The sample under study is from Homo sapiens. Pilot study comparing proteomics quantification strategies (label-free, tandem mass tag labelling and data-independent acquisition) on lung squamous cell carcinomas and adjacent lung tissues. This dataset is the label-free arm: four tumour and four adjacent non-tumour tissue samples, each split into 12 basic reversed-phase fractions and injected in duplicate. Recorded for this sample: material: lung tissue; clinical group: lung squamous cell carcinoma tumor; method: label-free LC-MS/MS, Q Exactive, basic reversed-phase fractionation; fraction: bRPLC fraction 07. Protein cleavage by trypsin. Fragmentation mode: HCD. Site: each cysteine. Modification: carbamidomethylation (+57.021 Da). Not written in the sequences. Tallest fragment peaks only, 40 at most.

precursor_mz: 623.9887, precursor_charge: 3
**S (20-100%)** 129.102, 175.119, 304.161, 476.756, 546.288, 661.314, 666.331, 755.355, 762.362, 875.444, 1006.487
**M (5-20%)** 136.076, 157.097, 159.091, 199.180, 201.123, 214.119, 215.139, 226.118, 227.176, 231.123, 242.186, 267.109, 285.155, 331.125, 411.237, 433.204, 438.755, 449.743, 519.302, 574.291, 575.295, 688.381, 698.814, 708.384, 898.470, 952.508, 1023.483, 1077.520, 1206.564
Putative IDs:
1. [Carbamyl]-LKNKHEAMITDLEER (prob. 0.99)
Modified residues: carbamylation on the N-terminus; Molecular formula: C78H132N24O27S; Precursor error: +1.5 ppm; Explained intensity: 58%; From protein: Myosin-9 (MYH9, P35579); Organism: Homo sapiens
Explained peaks: 129.102 (a1+), 157.097 (b1+), 175.119 (y1+), 215.139 (internal-IT), 267.109 (internal-HE), 304.161 (y2+), 433.204 (y3+), 546.288 (y4+), 661.314 (y5+), 762.362 (y6+), 875.444 (y7+), 1006.487 (y8+), 1077.520 (y9+), 1206.564 (y10+)